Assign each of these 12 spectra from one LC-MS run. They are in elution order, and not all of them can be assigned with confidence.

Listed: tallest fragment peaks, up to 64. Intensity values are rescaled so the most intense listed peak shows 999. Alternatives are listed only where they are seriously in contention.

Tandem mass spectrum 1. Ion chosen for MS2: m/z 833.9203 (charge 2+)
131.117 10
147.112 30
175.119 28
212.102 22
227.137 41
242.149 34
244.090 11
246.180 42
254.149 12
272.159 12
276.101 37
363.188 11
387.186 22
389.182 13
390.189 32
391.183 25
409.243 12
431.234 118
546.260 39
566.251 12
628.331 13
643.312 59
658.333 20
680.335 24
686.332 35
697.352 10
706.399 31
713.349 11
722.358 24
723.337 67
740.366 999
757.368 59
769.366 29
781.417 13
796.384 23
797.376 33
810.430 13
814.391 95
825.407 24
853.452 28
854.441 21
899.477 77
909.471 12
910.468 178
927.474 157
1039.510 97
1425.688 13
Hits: no peptide assigned

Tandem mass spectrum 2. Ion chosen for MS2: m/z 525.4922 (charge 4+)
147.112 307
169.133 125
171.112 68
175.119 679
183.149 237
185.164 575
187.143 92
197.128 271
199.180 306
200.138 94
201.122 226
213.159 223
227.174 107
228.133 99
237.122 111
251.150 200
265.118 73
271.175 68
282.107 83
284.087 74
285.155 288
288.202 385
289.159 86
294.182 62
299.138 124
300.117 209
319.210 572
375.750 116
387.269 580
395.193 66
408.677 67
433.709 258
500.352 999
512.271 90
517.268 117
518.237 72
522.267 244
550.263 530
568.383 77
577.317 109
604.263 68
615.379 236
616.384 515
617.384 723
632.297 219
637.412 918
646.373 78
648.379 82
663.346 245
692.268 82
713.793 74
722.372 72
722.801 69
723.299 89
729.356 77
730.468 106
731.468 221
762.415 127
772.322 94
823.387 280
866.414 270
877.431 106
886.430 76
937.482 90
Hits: unidentified

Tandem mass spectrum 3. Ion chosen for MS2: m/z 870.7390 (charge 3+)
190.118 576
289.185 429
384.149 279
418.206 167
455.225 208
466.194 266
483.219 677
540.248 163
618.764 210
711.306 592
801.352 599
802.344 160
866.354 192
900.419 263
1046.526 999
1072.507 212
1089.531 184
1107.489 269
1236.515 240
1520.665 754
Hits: unknown

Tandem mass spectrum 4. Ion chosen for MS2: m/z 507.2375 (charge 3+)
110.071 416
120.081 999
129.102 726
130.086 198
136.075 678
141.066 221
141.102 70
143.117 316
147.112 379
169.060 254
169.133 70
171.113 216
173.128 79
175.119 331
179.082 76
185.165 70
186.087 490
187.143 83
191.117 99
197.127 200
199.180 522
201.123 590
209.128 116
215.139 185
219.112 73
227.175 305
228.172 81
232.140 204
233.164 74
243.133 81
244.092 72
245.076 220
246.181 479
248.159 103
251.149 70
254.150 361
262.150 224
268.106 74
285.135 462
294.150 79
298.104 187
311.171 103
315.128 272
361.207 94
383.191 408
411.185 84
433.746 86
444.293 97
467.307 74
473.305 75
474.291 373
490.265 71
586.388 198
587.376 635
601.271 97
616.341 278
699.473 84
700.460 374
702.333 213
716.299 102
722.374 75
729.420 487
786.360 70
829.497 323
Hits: unassigned

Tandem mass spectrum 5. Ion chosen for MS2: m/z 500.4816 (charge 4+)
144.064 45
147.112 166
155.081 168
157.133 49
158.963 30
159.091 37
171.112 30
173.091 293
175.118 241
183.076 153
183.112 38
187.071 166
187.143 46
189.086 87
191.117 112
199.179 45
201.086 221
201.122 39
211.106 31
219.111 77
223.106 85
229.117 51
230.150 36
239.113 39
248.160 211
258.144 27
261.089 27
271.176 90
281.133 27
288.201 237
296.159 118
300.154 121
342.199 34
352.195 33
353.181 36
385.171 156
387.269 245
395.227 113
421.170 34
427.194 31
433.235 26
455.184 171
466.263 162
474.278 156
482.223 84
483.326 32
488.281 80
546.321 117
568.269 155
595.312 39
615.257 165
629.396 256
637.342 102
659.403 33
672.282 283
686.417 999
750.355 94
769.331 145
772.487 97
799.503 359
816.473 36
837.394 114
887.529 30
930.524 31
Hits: no reliable match

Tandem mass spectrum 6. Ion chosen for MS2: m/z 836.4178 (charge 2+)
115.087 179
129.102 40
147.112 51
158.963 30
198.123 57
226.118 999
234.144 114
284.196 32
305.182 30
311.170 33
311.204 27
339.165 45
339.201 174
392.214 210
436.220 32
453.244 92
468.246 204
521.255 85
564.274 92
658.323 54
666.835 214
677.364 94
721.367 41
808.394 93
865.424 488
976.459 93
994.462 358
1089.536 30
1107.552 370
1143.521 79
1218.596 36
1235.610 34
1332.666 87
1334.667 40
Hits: unassigned

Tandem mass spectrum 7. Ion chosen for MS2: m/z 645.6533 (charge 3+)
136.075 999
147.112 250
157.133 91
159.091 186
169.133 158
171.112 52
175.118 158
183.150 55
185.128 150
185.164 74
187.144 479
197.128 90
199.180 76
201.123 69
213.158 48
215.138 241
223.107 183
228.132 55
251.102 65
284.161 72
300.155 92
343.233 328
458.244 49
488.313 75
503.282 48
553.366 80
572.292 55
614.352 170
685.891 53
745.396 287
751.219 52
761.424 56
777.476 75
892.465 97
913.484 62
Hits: unassigned

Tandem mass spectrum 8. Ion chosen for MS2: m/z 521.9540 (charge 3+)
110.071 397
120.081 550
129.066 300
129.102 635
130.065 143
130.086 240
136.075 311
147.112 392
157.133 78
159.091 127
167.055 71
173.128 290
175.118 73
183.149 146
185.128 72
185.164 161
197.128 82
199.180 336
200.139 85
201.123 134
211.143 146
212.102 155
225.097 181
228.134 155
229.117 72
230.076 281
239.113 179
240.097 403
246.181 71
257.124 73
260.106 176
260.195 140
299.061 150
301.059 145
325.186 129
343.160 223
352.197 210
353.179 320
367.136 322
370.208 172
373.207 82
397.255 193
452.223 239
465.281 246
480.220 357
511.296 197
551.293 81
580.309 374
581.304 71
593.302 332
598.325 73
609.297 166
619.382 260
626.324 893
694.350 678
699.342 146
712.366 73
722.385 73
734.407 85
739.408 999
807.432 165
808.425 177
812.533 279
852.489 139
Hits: no reliable match

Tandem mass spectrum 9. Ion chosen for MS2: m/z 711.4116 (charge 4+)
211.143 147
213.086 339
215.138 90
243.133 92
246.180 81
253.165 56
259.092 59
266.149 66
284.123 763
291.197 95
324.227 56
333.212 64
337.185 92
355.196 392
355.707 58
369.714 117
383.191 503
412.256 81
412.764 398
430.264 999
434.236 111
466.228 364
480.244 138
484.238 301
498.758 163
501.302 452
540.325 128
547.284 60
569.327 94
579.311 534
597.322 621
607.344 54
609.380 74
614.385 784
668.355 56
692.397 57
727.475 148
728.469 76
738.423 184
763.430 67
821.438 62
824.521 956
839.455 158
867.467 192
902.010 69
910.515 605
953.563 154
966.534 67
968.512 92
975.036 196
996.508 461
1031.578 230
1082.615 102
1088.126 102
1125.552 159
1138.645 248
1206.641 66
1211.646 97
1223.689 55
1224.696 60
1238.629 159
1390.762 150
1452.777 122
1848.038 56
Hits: not identified
Several fragments fit a peptide of similar m/z: TGPKALPDAVTIIEPKEEEPILAPSVK [z=4] - y2 246.180, y3 333.212, y4 430.264, y5 501.302, y6 614.385, y7 727.475, y8 824.521, y9 953.563, y10 1082.615, y11 1211.646

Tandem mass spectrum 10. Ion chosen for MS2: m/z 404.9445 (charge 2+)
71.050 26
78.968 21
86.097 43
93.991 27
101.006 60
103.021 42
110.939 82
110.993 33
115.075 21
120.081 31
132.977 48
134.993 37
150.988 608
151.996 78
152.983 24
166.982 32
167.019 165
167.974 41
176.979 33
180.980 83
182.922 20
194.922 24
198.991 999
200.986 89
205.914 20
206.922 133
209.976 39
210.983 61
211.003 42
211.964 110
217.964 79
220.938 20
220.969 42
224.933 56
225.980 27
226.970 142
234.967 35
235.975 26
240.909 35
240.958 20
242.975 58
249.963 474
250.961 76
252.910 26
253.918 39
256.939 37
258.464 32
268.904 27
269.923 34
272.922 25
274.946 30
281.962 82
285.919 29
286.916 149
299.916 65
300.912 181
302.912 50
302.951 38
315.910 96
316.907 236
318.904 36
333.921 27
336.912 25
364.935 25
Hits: unidentified

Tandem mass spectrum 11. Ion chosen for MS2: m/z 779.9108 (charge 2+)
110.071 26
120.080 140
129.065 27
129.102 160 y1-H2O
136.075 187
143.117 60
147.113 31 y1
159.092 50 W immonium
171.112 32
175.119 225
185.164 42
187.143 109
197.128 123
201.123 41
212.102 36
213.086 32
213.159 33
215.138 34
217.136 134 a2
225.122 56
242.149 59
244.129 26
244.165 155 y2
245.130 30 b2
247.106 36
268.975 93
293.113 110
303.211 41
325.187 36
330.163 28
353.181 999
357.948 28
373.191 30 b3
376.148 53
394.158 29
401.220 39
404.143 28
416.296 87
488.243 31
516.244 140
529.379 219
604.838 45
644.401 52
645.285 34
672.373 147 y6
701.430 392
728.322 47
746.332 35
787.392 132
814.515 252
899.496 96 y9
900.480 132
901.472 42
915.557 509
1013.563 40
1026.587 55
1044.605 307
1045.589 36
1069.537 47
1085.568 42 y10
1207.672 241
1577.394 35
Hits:
* MLQTWGGIPSMLPK, moderate

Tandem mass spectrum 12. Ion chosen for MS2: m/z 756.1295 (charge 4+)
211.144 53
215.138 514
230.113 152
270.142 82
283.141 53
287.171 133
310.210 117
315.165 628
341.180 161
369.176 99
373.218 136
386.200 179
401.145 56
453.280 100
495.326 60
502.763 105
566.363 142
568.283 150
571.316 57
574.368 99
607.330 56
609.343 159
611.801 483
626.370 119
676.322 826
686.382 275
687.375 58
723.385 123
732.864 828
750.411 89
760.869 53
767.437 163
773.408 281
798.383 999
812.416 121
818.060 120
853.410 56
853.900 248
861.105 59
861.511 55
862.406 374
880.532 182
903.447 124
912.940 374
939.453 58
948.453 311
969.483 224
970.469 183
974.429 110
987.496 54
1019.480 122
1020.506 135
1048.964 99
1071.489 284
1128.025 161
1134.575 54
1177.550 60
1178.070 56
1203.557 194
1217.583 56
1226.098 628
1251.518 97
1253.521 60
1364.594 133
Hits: unidentified

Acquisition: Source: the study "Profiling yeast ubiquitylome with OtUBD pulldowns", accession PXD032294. Source species: Saccharomyces cerevisiae. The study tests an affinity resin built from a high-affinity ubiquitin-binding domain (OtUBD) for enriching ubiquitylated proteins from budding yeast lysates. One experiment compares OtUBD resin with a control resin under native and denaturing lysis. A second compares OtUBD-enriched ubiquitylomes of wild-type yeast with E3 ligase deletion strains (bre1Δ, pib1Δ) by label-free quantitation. Sample details: material: whole cell lysate, affinity pulldown eluate; medium: YPD; time: mid-exponential phase. Digestion was done with trypsin. The mass spectrometer was Q Exactive.